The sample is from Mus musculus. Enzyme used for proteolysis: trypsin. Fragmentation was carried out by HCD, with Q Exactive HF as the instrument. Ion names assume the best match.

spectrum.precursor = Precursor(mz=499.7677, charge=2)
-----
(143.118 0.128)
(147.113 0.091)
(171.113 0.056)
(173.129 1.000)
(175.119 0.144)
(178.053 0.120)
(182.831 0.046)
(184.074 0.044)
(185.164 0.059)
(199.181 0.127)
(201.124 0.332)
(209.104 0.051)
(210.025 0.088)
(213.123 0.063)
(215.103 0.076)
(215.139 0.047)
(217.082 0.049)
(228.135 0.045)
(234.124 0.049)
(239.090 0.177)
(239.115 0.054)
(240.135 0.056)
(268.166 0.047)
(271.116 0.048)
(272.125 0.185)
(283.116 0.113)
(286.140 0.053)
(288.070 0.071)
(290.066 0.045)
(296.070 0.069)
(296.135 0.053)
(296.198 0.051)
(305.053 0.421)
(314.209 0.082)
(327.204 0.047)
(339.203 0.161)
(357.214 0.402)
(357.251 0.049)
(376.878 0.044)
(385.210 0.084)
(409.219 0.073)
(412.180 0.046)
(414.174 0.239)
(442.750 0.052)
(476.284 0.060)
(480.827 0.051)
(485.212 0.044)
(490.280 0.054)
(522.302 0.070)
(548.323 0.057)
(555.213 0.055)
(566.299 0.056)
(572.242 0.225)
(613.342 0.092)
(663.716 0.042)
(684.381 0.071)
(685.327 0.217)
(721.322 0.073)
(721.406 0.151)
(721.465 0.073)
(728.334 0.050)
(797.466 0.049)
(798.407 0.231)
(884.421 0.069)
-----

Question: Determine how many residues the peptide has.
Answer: Number of residues: 10.

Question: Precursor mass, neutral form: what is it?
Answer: 997.521 Da, from (m/z − 1.00728) × 2.

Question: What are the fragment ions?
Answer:
* 173.129 = a2
* 201.124 = b2
* 414.174 = y4
* 798.407 = y8
* 572.242 = y6
* 685.327 = y7
* 314.209 = b3
* 409.219 = ISAH internal
* 555.213 = y6-NH3
* 296.135 = SAH internal
* 296.198 = b3-H2O
* 485.212 = y5

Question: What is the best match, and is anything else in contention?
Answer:
  SILISAHGNS - 99%

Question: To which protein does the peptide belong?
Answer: Bisphosphoglycerate mutase (Bpgm, P15327), residues 182 to 191.

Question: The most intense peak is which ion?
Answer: m/z: 173.129 | Ion: a2 | Description: the first 2 residues (SI), charge 1+, minus CO

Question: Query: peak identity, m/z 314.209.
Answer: The peak at m/z 314.209 is the ion b3, which here means the first 3 residues (SIL), charge 1+.